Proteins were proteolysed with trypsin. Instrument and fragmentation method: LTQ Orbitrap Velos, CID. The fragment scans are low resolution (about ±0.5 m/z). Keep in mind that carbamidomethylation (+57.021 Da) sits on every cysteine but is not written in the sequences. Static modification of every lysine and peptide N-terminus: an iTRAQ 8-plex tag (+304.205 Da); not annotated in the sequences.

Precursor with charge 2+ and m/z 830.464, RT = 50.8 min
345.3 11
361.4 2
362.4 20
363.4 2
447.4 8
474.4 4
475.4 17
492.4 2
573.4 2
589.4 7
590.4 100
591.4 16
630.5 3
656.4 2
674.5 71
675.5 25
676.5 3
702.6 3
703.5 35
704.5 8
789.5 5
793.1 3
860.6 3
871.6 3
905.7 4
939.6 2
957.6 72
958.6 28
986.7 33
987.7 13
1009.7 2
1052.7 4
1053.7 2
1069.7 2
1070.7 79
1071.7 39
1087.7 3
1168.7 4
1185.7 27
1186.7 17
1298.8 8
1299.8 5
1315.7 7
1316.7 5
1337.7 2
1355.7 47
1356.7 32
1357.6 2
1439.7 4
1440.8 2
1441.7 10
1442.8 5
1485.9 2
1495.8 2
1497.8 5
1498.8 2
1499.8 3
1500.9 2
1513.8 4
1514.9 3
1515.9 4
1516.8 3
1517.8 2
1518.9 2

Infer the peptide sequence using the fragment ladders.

A precursor at m/z 830.464 with charge 2+ means a neutral mass of 1658.913 Da.

y ions: C-terminus first, starting mass water plus a proton (19.018):
y? 345.3: +326.3 = maybe Y + Y
y? 474.4: +129.1 = E
y? 573.4: +99.0 = V
y? 674.5: +101.1 = T
y? 789.5: +115.0 = D
y? 860.6: +71.1 = A
y? 957.6: +97.0 = P
y? 1070.7: +113.1 = L/I
y? 1185.7: +115.0 = D
y? 1298.8: +113.1 = L/I
Spacing between the final y ion and MH+: 361.1 = G with the terminal +304.21

b ladder, read from the N-terminal end, beginning with a proton (1.007):
b1 362.4: +361.4 = G with the terminal +304.21
b2 475.4: +113.0 = L/I
b3 590.4: +115.0 = D
b4 703.5: +113.1 = L/I
b6 871.6: +168.1 = possibly A + P
b7 986.7: +115.1 = D
b8 1087.7: +101.0 = T
b10 1315.7: +228.0 = possibly D + L/I, or E + V, or M + P, or N + N
b12 1485.9: +170.2 = possibly A + V, or G + L/I
Going from the last b ion to the whole peptide (MH+ minus water): 156.0 = R

That gives GLDLPADTVE<170.2>R; these steps do not settle the rest. L is written for L/I.

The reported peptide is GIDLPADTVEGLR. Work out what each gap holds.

170.2: GL, 170.106 by calculation
The whole peptide comes to 1658.915 Da, against 1658.913 measured.

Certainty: 0.99
Fragment ions: [(590.4, "b3"), (1070.7, "y10"), (957.6, "y9"), (674.5, "y6"), (1071.7, "y10 13C"), (703.5, "b4"), (986.7, "b7"), (958.6, "y9 13C"), (1185.7, "y11"), (362.4, "b1"), (475.4, "b2"), (591.4, "b3 13C"), (987.7, "b7 13C"), (345.3, "y3"), (1298.8, "y12"), (447.4, "a2"), (704.5, "b4 13C"), (1315.7, "b10"), (1316.7, "b10 13C"), (789.5, "y7"), (1299.8, "y12 13C"), (1052.7, "y10-H2O"), (474.4, "y4"), (1087.7, "b8"), (860.6, "y8"), (871.6, "b6"), (1069.7, "b8-H2O"), (939.6, "y9-H2O"), (1485.9, "b12"), (656.4, "y6-H2O"), (363.4, "b1 13C"), (573.4, "y5")]